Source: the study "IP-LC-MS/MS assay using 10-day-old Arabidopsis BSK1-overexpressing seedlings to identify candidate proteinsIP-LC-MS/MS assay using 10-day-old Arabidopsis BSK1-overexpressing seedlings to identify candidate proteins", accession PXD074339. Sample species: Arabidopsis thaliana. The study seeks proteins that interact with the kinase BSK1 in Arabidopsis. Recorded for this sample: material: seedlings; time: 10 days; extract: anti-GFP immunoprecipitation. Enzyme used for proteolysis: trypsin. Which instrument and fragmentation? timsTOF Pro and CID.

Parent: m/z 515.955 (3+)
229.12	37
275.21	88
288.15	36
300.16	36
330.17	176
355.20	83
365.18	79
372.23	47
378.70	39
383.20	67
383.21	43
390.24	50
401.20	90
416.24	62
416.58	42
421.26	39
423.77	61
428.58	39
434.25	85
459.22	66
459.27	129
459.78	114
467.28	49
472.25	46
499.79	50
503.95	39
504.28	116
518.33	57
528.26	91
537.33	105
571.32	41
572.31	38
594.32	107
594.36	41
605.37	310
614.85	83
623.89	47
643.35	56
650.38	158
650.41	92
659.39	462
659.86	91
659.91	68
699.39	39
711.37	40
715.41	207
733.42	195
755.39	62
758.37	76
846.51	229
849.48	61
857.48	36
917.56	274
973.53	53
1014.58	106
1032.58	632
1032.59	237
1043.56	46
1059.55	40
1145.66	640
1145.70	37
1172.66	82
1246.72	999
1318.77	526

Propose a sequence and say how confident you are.
EVATLDALQSKDKK
Estimated confidence: 99%

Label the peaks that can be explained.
[(229.12, "b2"), (275.21, "y2"), (300.16, "b3"), (330.17, "internal-TLD"), (372.23, "y3-H2O"), (383.20, "b4-H2O"), (390.24, "y3"), (401.20, "b4"), (416.24, "y11+++"), (423.77, "y7++"), (459.22, "internal-QSKD"), (459.27, "y8++"), (518.33, "y4"), (605.37, "y5"), (614.85, "y11-H2O++"), (650.38, "y12-H2O++"), (659.39, "y12++"), (715.41, "y6-H2O"), (733.42, "y6"), (846.51, "y7"), (917.56, "y8"), (1014.58, "y9-H2O"), (1032.58, "y9"), (1145.66, "y10"), (1246.72, "y11")]